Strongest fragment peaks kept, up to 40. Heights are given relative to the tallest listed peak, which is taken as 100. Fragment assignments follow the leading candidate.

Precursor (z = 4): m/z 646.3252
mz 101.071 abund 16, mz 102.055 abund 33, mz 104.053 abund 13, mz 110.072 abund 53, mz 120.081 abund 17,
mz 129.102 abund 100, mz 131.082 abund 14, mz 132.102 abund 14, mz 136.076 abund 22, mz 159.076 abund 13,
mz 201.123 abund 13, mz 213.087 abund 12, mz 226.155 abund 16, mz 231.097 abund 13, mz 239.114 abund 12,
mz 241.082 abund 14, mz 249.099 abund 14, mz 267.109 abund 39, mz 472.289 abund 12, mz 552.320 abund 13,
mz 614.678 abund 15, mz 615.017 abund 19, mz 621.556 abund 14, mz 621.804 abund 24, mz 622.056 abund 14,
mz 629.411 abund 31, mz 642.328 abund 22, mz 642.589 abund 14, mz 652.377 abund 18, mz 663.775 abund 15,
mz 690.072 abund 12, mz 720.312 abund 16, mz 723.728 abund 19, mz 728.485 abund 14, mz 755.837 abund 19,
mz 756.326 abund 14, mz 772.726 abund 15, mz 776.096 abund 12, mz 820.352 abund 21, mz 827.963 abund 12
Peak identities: 629.41 y5, 728.49 y6, 472.29 y8 2+, 772.73 y20 3+, 267.11 b2, 663.78 b11 2+, 720.31 b12 2+, 755.84 b13 2+, 820.35 b14 2+, 249.10 b2-H2O, 239.11 a2, 101.07 imm(Q), 102.06 imm(E), 104.05 imm(M), 110.07 imm(H)
Potential peptides:
1. HEMEEAQERADIAESQVNKLRV 0.90
Modified residues: none
Chemical formula: C106H176N34O39S
Calculated mass: 2581.2555 Da
Precursor mass error: +6.3 ppm
Explained intensity: 41%
Backbone bonds with an ion: 7 of 21

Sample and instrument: The origin of the sample is Siniperca chuatsi. Experimental condition: material: fermented fish (Chouguiyu); treatment: spontaneous fermentation; time: 8 days fermentation; extract: peptide extract (0.01 M HCl, ethanol deproteinised). The spectra come from peptides that were not subjected to protease digestion. Instrument and fragmentation method: Q Exactive HF, HCD.